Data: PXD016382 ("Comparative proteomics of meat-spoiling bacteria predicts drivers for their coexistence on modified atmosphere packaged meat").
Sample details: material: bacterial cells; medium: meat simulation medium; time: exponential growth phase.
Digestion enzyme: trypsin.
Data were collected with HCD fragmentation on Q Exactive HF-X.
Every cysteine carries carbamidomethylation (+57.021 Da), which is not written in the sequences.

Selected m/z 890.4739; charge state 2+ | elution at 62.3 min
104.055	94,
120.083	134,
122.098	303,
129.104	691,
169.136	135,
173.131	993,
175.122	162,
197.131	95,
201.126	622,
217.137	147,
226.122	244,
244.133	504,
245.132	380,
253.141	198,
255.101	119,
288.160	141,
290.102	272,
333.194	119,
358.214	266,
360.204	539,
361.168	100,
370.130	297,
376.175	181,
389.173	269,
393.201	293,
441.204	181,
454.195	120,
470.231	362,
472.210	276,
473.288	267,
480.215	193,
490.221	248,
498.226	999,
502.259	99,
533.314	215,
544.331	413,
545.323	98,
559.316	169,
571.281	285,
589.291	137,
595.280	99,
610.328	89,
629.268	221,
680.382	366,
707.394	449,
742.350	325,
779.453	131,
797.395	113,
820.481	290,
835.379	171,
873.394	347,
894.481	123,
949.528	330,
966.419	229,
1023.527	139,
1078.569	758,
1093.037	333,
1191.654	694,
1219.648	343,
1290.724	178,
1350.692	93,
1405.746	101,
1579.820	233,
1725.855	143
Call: TVSSDVIEELYALGQR
Reliability: 0.99
Theoretical neutral mass: 1778.9050 Da
Mass error: +15.8 ppm
Backbone bonds with an ion: 13 of 15
Source protein: Pyridoxal phosphate homeostasis protein (BTBSAS_30107, A0A1D2LWJ8)
Residues: 33-48
Stretches of unproven order: T1-V2, G14-Q15
Annotated peaks: 173.13 a2; 175.12 y1; 201.13 b2; 288.16 b3; 290.10 internal SSD; 360.20 y3; 389.17 internal VSSD; 472.21 b5-H2O; 473.29 y4; 490.22 b5; 544.33 y5; 571.28 b6-H2O; 589.29 b6; 707.39 y6; 820.48 y7; 949.53 y8; 1078.57 y9; 1191.65 y10; 1290.72 y11; 1405.75 y12; 1579.82 y14